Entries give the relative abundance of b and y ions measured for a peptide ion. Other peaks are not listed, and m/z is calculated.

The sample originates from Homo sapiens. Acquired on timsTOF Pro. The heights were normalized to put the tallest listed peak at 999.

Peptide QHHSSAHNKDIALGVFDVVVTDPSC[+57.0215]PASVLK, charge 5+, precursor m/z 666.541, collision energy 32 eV
x:359.265 | ab:422 | ann:y3
x:479.755 | ab:583 | ann:y9(2+)
x:490.216 | ab:503 | ann:b4
x:514.244 | ab:804 | ann:b9(2+)
x:517.334 | ab:744 | ann:y5
x:537.268 | ab:422 | ann:y10(2+)
x:614.387 | ab:965 | ann:y6
x:637.326 | ab:697 | ann:y12(2+)
x:648.285 | ab:496 | ann:b6
x:686.861 | ab:396 | ann:y13(2+)
x:720.361 | ab:677 | ann:b13(2+)
x:748.871 | ab:362 | ann:b14(2+)
x:774.418 | ab:309 | ann:y7
x:798.406 | ab:905 | ann:b15(2+)
x:861.450 | ab:349 | ann:y8
x:899.387 | ab:349 | ann:b8
x:929.453 | ab:744 | ann:b17(2+)
x:958.503 | ab:999 | ann:y9
x:978.987 | ab:442 | ann:b18(2+)
x:1028.522 | ab:583 | ann:b19(2+)
x:1174.577 | ab:684 | ann:y11
x:1273.646 | ab:295 | ann:y12

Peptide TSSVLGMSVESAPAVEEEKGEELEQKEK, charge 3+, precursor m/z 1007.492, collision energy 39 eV
x:375.187 | ab:395 | ann:b4
x:545.275 | ab:613 | ann:y9(2+)
x:545.293 | ab:327 | ann:b6
x:609.322 | ab:814 | ann:y10(2+)
x:763.365 | ab:798 | ann:b8
x:802.886 | ab:999 | ann:y13(2+)
x:936.465 | ab:537 | ann:y16(2+)
x:991.477 | ab:344 | ann:b10
x:1015.500 | ab:806 | ann:y18(2+)
x:1059.499 | ab:714 | ann:b21(2+)
x:1173.071 | ab:76 | ann:y21(2+)
x:1267.102 | ab:176 | ann:y23(2+)

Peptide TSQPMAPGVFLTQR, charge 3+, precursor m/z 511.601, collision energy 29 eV
x:303.178 | ab:596 | ann:y2
x:317.146 | ab:206 | ann:b3
x:404.225 | ab:749 | ann:y3
x:414.198 | ab:342 | ann:b4
x:459.264 | ab:495 | ann:y8(2+)
x:517.309 | ab:999 | ann:y4
x:608.829 | ab:88 | ann:y11(2+)
x:616.276 | ab:280 | ann:b6
x:664.378 | ab:241 | ann:y5
x:713.329 | ab:285 | ann:b7
x:763.446 | ab:140 | ann:y6
x:770.350 | ab:434 | ann:b8
x:820.468 | ab:719 | ann:y7
x:869.419 | ab:175 | ann:b9
x:917.520 | ab:714 | ann:y8
x:988.557 | ab:210 | ann:y9
x:1016.487 | ab:228 | ann:b10